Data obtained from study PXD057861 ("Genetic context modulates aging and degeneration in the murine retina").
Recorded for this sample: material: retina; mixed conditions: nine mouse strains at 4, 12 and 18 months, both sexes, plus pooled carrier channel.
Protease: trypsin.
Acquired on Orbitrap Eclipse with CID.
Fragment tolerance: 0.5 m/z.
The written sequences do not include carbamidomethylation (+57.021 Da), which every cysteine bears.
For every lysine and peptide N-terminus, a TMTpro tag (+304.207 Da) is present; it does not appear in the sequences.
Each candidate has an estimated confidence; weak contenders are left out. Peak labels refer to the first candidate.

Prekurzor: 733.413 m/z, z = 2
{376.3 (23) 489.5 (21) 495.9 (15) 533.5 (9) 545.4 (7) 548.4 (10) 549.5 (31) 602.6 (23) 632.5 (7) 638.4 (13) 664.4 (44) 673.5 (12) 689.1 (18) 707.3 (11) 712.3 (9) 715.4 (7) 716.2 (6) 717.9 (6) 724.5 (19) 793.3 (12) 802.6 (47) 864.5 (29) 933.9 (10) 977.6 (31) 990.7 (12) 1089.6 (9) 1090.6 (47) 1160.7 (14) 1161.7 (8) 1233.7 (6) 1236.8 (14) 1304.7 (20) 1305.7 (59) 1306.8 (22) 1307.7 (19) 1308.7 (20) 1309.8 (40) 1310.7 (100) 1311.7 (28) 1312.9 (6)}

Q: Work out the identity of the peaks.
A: y5 = 533.5, y6 = 664.4, y7 = 793.3, y8 = 864.5, y9 = 977.6, y10 = 1090.6, b1 = 376.3, b3 = 602.6, b4 = 673.5, b5 = 802.6, b7 = 990.7, b8 = 1089.6, b9 = 1160.7, b2 or y9(2+) = 489.5, precursor-H2O(2+) = 724.5, b9 13C = 1161.7

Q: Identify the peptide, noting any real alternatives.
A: ALLAEMGVAMR (99%)

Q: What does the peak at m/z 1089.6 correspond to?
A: What appears at m/z 1089.6 is b8, namely the first 8 residues (ALLAEMGV), charge 1+.

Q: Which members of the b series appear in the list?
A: b1, b3, b4, b5, b7, b8 and b9.

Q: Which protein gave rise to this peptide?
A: Kinesin-like protein KIF1A (Kif1a, P33173), residues 467 to 477.

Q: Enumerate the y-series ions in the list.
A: y5, y6, y7, y8, y9 and y10.